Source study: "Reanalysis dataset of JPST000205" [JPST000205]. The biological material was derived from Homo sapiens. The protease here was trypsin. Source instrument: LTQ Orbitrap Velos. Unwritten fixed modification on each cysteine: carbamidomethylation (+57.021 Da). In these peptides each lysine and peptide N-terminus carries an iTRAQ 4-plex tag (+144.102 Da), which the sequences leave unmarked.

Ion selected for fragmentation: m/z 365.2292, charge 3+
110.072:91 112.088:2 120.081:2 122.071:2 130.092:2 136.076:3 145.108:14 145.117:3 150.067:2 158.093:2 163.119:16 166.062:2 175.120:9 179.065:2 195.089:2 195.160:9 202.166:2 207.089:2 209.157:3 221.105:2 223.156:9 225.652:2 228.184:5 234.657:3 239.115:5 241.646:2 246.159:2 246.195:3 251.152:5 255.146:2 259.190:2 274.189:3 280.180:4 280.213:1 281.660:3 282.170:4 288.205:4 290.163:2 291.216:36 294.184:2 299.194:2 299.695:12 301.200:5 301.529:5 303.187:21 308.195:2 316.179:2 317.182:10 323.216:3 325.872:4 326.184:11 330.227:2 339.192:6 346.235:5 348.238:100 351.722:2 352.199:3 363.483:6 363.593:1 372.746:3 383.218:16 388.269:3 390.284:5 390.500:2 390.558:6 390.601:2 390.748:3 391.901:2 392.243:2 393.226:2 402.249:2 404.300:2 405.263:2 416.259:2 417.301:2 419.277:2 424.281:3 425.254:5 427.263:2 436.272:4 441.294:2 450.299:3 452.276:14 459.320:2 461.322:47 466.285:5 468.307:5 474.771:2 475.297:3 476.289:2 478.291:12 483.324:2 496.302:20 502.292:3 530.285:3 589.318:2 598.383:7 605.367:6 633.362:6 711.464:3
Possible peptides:
#1 HTIHIGK, probability 0.99
Mods: only the fixed ones; Elemental formula: C44[13C]6H84N14[15N]2O11; Intensity explained: 60%; Protein match: Cdc42 effector protein 3 (CDC42EP3, Q9UKI2); Protein's organism: Homo sapiens; Observed mass: 1092.666 Da; Stretches of unproven order: none
Peak annotations:
y1 +K: 291.216
y2 +G: 348.238
y3 +I: 461.322
y4 +H: 598.383
y4^2+: 299.695
y5 +I: 711.464
b1 +H: 282.170
b2 +T: 383.218
b3 +I: 496.302
b4 +H: 633.362
b4^2+: 317.182
y1-17: 274.189
y2-18: 330.227
b3-18: 478.291
a3: 468.307
a4: 605.367
internal IH-28: 223.156
internal IH: 251.152
internal TIH: 352.199
imm. H: 110.072
whole tag: 145.108